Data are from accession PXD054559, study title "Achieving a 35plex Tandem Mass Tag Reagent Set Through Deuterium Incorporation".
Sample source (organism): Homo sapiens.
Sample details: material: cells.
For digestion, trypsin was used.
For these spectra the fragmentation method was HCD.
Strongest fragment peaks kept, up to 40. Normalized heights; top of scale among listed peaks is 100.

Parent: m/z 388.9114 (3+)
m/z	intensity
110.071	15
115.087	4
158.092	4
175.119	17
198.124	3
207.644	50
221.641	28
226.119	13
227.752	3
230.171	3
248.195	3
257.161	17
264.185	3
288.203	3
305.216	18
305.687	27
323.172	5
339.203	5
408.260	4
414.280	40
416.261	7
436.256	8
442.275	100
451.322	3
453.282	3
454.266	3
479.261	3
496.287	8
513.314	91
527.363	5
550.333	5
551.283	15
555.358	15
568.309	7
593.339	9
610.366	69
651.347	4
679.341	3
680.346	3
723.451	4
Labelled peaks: 175.12: y1 | 288.20: y2 | 416.26: y3 | 513.31: y4 | 257.16: y4^2 | 610.37: y5 | 305.69: y5^2 | 723.45: y6 | 442.28: b1 | 221.64: b1^2 | 555.36: b2 | 158.09: y1-NH3 | 496.29: y4-NH3 | 593.34: y5-NH3 | 414.28: a1 | 527.36: a2 | 198.12: internal PQ-CO | 226.12: internal PQ | 323.17: internal PPQ | 339.20: internal PQL | 436.26: internal LPPQ | 110.07: immonium H | 305.22: tag ion
Proposed peptide: (tmtpro)-HLPPQLR
Match confidence: 99%
Also possible: -
Mods: a TMTpro tag on the N-terminus
Formula: C47[13C]7H90N14[15N]2O12
Calculated mass: 1163.7100 Da
Intensity explained: 81%
Cleavages seen: 6 of 6
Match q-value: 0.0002
Source protein: Condensin complex subunit 1 (NCAPD2, Q15021)
Position in protein: 36-42
Organism: Homo sapiens